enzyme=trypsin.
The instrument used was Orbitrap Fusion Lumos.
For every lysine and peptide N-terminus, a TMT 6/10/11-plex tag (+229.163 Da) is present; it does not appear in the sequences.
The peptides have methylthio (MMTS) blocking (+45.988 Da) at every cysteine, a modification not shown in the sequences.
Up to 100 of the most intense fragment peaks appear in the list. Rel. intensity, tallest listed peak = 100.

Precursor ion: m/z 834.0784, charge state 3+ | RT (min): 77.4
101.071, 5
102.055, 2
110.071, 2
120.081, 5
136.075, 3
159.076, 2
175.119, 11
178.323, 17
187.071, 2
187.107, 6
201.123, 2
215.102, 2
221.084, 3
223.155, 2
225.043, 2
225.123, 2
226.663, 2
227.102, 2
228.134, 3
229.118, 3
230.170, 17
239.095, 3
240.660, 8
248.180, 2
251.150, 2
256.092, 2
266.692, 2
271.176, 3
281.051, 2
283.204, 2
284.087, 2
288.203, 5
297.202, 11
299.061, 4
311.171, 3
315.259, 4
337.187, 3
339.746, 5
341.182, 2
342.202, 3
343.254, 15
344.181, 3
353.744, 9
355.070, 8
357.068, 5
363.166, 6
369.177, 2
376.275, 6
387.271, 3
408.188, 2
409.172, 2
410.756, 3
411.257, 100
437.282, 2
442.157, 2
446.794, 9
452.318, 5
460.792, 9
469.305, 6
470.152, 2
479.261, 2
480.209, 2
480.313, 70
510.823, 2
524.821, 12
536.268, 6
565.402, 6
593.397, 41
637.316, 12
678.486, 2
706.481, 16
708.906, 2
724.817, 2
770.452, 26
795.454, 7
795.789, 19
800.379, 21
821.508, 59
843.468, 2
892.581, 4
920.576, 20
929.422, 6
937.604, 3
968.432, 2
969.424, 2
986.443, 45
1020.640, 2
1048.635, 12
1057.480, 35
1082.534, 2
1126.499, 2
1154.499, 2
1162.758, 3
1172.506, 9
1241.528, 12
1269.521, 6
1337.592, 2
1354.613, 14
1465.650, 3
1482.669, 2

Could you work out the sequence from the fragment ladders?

The neutral mass of the precursor (m/z 834.0784, 3+) is 2499.213 Da.

Here is the y series, read from the C-terminus and starting from water plus a proton (19.018):
y1 175.119: +156.101 = R
y2 288.203: +113.084 = L/I
y3 387.271: +99.068 = V
y4 536.268: +148.997 = C(+45.99)
y5 637.316: +101.048 = T
y6 800.379: +163.063 = Y
y7 929.422: +129.043 = E
y8 986.443: +57.021 = G
y9 1057.480: +71.037 = A
y10 1172.506: +115.026 = D
Remaining mass between the last y ion and MH+: 1327.71 = a gap, not read here

b series | from N-terminus | start H+ (1.007):
b1 343.254: +342.247 = L/I with the terminal +229.16
b2 480.313: +137.059 = H
b3 593.397: +113.084 = L/I
b4 706.481: +113.084 = L/I
b5 821.508: +115.027 = D
b6 920.576: +99.068 = V
b7 1048.635: +128.059 = Q

From b 1048.635, y 1172.506 and the neutral mass: 280.09 = a gap, not read here

Putting the steps together: LHLLDVQ{280.09}DAGEYTCVLR. This is not a full sequence. Any L could be I.

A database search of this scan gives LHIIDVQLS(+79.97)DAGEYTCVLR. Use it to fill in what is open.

280.09 = LS(+79.97) (calculated 280.082)
Total: 2499.211 Da calculated, 2499.213 Da from the precursor.

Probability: 0.99
Ion assignments:
* 101.071 = imm. Q
* 102.055 = imm. E
* 110.071 = imm. H
* 136.075 = imm. Y
* 159.076 = internal DA-CO
* 175.119 = y1+
* 187.071 = internal DA
* 187.107 = internal DV-CO
* 201.123 = internal ID-CO
* 215.102 = internal DV
* 223.155 = internal HI-CO
* 228.134 = internal VQ
* 229.118 = internal ID
* 230.170 = cleaved tag
* 240.660 = b2++
* 251.150 = internal HI
* 271.176 = y2-NH3+
* 288.203 = y2+
* 297.202 = b3++
* 315.259 = a1+
* 342.202 = internal IID
* 343.254 = b1+
* 353.744 = b4++
* 387.271 = y3+
* 411.257 = b5++
* 452.318 = a2+
* 460.792 = b6++
* 479.261 = internal HIID
* 480.313 = b2+
* 524.821 = b7++
* 536.268 = y4+
* 565.402 = a3+
* 593.397 = b3+
* 637.316 = y5+
* 678.486 = a4+
* 706.481 = b4+
* 708.906 = b11-H3PO4++
* 800.379 = y6+
* 821.508 = b5+
* 892.581 = a6+
* 920.576 = b6+
* 929.422 = y7+
* 968.432 = y8-H2O+
* 969.424 = y8-NH3+
* 986.443 = y8+
* 1020.640 = a7+
* 1048.635 = b7+
* 1057.480 = y9+
* 1154.499 = y10-H2O+
* 1172.506 = y10+
* 1241.528 = y11-H3PO4+
* 1354.613 = y12-H3PO4+
* 1482.669 = y13-H3PO4+